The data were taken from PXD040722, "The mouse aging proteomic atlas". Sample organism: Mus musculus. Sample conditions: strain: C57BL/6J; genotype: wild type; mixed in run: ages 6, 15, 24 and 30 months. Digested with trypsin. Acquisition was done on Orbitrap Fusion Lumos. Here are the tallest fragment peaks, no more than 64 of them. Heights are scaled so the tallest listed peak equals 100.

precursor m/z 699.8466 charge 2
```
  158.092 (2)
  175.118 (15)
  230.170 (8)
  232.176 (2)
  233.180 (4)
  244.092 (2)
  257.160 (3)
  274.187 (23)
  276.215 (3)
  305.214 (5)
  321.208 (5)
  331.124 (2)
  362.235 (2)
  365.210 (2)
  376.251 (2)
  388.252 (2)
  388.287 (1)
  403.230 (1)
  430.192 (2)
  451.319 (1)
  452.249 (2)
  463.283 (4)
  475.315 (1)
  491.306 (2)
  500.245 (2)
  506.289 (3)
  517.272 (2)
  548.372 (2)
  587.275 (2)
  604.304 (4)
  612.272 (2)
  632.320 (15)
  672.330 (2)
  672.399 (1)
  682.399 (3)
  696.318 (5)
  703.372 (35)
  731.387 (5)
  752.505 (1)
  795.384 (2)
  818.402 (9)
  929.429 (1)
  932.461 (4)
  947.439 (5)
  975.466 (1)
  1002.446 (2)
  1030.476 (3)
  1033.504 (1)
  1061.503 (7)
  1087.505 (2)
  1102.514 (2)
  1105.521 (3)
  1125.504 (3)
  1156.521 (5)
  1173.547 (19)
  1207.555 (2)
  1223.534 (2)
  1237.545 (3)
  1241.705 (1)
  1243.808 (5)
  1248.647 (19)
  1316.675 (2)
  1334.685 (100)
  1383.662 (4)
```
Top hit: (tmtpro)-M(ox)EDVSNEVR (confidence 0.99)
Mods: a TMTpro tag on the N-terminus and oxidation on M1
Chemical formula: C50[13C]7H96N14[15N]2O22S
Precursor error: +0.4 ppm
Matched intensity: 41%
Cleavages seen: 8 of 8
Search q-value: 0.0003
Species: Mus musculus
Neutral mass: 1397.679 Da
Order taken from the database: none
Peak labels:
y1 175.118
y2 274.187
y3 403.230
y4 517.272
y5 604.304
y6 703.372
y7 818.402
y8 947.439
b1 452.249
b3 696.318
b4 795.384
b7 1125.504
y1-NH3 158.092
y2-NH3 257.160
y4-NH3 500.245
y5-NH3 587.275
y8-H2O 929.429
b3-CH4SO 632.320
b4-CH4SO 731.387
b6-CH4SO 932.461
b7-CH4SO 1061.503
b8-NH3 1207.555
internal SNE 331.124
internal VSNE 430.192
whole tag 305.214